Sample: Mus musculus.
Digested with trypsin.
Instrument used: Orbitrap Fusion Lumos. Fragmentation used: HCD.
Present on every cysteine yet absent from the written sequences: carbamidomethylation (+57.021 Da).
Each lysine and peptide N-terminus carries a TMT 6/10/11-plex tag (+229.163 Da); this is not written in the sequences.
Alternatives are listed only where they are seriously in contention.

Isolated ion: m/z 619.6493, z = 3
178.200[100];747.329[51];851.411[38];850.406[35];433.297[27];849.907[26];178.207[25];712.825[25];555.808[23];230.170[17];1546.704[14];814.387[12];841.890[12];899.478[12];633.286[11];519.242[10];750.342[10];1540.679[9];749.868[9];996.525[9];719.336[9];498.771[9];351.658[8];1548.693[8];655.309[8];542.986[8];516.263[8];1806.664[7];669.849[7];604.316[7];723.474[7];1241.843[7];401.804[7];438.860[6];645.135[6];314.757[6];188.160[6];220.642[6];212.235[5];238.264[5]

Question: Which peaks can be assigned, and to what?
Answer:
433.297 → y2 +GK
555.808 → y8^2
669.849 → y10^2 +NN
749.868 → y11^2 +C
519.242 → b2 +EC
633.286 → b3 +N
747.329 → b4 +N
655.309 → b9^2
712.825 → b10^2 +D
899.478 → y6-NH3
996.525 → y7-NH3
498.771 → y7-NH3^2
604.316 → y9-NH3^2
719.336 → a4
230.170 → intact tag

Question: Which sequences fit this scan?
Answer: ECNNPPPRDDGK - 99%

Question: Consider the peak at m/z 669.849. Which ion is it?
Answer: The peak at m/z 669.849 is y10^2: the last 10 residues (NNPPPRDDGK), charge 2+.

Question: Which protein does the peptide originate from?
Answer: Complement component C7 (C7, D3YXF5), residues 522 to 533.

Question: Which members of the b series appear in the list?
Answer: b2, b3, b4, b9 and b10.